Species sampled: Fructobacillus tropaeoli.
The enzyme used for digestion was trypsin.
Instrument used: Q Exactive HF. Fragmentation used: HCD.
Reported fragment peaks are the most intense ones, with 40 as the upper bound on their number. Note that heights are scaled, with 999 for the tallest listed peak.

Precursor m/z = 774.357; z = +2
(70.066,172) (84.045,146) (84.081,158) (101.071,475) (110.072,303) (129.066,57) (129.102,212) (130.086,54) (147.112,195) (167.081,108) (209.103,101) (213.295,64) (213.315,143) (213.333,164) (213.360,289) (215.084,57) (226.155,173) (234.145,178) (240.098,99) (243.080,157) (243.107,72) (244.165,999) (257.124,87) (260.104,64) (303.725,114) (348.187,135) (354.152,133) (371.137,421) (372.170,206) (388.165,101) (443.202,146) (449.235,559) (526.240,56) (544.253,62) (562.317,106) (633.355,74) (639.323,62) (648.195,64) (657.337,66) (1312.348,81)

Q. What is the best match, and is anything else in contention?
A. (-17.03)-QMQQNSTNAITNSK (0.99)

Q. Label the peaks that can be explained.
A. [(84.045, "a1"), (84.081, "immonium K-NH3"), (101.071, "immonium Q"), (129.102, "y1-H2O"), (130.086, "y1-NH3"), (147.112, "y1"), (215.084, "a2"), (234.145, "y2"), (243.080, "b2"), (348.187, "y3"), (371.137, "b3"), (388.165, "internal MQQ"), (449.235, "y4"), (562.317, "y5"), (633.355, "y6")]

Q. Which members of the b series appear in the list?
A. b2 and b3.

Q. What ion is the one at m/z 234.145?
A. m/z 234.145 corresponds to y2, i.e. the last 2 residues (SK), charge 1+.

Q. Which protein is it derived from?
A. Extracellular matrix binding protein (FTRO_0010710, A0A3F3H5N4), residues 149 to 162.